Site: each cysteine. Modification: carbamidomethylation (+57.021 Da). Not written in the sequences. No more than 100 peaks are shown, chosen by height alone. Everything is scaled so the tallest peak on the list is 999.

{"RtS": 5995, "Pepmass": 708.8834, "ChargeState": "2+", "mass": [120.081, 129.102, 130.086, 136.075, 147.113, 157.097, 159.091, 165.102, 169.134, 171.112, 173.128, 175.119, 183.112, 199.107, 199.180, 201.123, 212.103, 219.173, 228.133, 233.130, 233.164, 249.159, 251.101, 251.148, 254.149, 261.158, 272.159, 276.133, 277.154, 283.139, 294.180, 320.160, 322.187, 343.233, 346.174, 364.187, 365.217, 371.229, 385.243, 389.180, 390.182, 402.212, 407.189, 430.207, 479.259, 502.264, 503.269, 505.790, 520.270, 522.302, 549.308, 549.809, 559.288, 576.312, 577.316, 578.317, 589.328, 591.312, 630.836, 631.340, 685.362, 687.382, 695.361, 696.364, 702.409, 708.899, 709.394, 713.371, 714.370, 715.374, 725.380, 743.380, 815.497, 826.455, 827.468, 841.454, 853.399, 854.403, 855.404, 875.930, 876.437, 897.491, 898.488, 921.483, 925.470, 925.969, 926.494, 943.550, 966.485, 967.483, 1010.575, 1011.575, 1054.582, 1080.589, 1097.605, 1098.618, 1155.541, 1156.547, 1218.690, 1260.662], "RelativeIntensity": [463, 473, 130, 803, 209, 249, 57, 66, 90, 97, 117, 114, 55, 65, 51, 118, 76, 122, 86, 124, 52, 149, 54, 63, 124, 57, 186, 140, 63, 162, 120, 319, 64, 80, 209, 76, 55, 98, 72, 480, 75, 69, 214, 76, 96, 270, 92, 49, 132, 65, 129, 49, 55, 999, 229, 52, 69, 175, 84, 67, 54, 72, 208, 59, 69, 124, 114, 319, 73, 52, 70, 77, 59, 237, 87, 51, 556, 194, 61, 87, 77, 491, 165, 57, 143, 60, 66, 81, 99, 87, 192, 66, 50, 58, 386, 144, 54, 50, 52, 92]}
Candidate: [Carbamyl]-LYSLALHPNAFK
Certainty: 99%
Next best: none
Mods: carbamylation on the N-terminus
Formula: C67H101N17O17
Monoisotopic mass: 1415.7561 Da
Intensity explained: 68%
Backbone bonds with an ion: 11 of 11
From protein: DNA-dependent protein kinase catalytic subunit (PRKDC, P78527)
Order not fixed by the main ion series: none
Peak assignments: 120.081 [imm(F)], 129.102 [a1], 130.086 [y1-NH3], 136.075 [imm(Y)], 147.113 [y1], 157.097 [b1], 173.128 [int. SL-CO], 183.112 [int. SL-H2O], 201.123 [int. SL], 212.103 [int. PN], 251.101 [int. YS], 251.148 [int. LH], 254.149 [int. SLA-H2O], 272.159 [int. SLA], 277.154 [y2-NH3], 283.139 [int. PNA], 294.180 [y2], 320.160 [b2], 322.187 [int. ALH], 346.174 [int. YSL-H2O], 364.187 [int. YSL], 365.217 [y3], 385.243 [int. SLAL], 389.180 [b3-H2O], 390.182 [b3-H2O iso1], 407.189 [b3], 430.207 [int. PNAF], 479.259 [y4], 502.264 [b4-H2O], 503.269 [b4-H2O iso1], 505.790 [y9(2+)], 520.270 [b4], 549.308 [y10(2+)], 549.809 [y10(2+) iso1], 559.288 [y5-NH3], 576.312 [y5], 577.316 [y5 iso1], 578.317 [y5 iso2], 591.312 [b5], 630.836 [y11(2+)], 631.340 [y11(2+) iso1], 713.371 [y6], 714.370 [y6 iso1], 715.374 [y6 iso2], 826.455 [y7], 841.454 [b7], 897.491 [y8], 898.488 [y8 iso1], 1010.575 [y9], 1011.575 [y9 iso1], 1080.589 [y10-NH3], 1097.605 [y10], 1260.662 [y11]

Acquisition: The sample under study is from Homo sapiens. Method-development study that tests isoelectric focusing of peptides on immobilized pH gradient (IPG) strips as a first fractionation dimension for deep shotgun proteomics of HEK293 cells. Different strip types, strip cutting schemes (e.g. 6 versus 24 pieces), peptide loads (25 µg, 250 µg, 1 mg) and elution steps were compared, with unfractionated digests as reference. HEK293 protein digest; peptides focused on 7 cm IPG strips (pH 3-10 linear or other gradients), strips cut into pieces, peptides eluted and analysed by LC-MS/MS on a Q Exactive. Sample details: run type: fraction series; strain: HEK293; material: cells; dose: 1 mg peptide; fraction: 06. Enzymatic digestion was performed using trypsin. Method used for fragmentation: HCD.